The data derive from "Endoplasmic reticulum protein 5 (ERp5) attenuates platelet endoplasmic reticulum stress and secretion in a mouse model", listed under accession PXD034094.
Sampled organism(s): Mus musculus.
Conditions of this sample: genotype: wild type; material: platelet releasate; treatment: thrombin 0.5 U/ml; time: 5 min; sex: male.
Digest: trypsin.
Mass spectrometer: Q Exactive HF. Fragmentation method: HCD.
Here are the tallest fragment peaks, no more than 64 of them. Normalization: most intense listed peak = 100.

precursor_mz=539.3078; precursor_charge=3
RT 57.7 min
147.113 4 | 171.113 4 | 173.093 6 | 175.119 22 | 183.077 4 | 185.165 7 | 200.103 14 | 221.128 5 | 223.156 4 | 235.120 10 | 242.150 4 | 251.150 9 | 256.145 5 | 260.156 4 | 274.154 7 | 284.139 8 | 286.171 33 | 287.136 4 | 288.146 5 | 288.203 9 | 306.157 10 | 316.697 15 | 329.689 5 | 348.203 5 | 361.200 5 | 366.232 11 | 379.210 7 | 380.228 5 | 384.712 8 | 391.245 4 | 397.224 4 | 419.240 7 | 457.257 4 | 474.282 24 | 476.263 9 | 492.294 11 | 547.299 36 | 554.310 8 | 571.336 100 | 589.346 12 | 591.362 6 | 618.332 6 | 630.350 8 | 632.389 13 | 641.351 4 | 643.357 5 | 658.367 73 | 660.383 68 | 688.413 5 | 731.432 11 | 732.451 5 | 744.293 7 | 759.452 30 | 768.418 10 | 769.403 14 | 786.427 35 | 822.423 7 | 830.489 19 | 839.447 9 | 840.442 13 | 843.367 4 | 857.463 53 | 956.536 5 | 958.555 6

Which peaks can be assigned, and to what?
175.119 y1 +R, 288.203 y2 +L, 474.282 y3 +W, 571.336 y4 +P, 286.171 y4^2+, 658.367 y5 +S, 329.689 y5^2+, 786.427 y6 +Q, 857.463 y7 +A, 956.536 y8 +V, 306.157 b3 +APH, 419.240 b4 +I, 547.299 b5 +Q, 274.154 b5^2+, 660.383 b6 +L, 759.452 b7 +V, 380.228 b7^2+, 830.489 b8 +A, 958.555 b9 +Q, 457.257 y3-NH3, 554.310 y4-NH3, 768.418 y6-H2O, 769.403 y6-NH3, 384.712 y6-H2O^2+, 839.447 y7-H2O, 840.442 y7-NH3, 288.146 b3-H2O, 643.357 b6-NH3, 391.245 a4, 632.389 a6, 171.113 int(VA), 200.103 int(AQ), 223.156 int(HI-CO), 235.120 int(PH), 242.150 int(IQ), 251.150 int(HI), 256.145 int(PW-CO), 284.139 int(PW), 287.136 int(AQS), 348.203 int(PHI), 379.210 int(HIQ), 397.224 int(PWL), 476.263 int(PHIQ), 492.294 int(HIQL), 589.346 int(PHIQL), 688.413 int(PHIQLV)

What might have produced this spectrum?
APHIQLVAQSPWLR [0.99]